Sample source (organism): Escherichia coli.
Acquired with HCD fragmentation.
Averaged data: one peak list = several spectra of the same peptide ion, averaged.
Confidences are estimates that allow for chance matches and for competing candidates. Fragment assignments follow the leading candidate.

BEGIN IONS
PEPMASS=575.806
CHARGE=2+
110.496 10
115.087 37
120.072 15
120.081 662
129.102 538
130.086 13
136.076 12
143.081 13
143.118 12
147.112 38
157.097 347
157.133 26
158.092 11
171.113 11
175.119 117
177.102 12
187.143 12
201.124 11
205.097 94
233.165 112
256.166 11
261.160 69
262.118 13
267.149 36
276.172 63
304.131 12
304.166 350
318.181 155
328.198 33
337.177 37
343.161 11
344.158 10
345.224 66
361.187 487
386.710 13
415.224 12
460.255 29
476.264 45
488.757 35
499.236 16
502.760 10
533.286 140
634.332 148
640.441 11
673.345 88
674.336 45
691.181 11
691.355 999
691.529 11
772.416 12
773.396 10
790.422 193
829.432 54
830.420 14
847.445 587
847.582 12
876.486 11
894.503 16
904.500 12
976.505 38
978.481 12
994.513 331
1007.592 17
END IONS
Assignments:
175.119,y(1) +R
345.224,y(3) +GL
476.264,y(4) +M
533.286,y(5) +G
267.149,y(5)²⁺
634.332,y(6) +T
691.355,y(7) +G
790.422,y(8) +V
847.445,y(9) +G
994.513,y(10) +F
157.097,b(1) +(+43.01)-L
304.166,b(2) +F
361.187,b(3) +G
460.255,b(4) +V
158.092,y(1)-NH3
328.198,y(3)-NH3
673.345,y(7)-H2O
337.177,y(7)-H2O²⁺
772.416,y(8)-H2O
773.396,y(8)-NH3
386.710,y(8)-H2O²⁺
829.432,y(9)-H2O
830.420,y(9)-NH3
415.224,y(9)-H2O²⁺
488.757,y(10)-H2O²⁺
129.102,a(1)
276.172,a(2)
143.118,int. GL-CO
171.113,int. GL
177.102,int. FG-CO
205.097,int. FG
120.081,immonium F
Sequence: (+43.01)-LFGVGTGMGLR 99%
Elemental formula: C50H83N15O14S
Calculated mass: 1149.5965 Da
Matched intensity: 87%
From protein: Histidine-binding periplasmic protein (hisJ, P0AEU0)
Residues: 212-222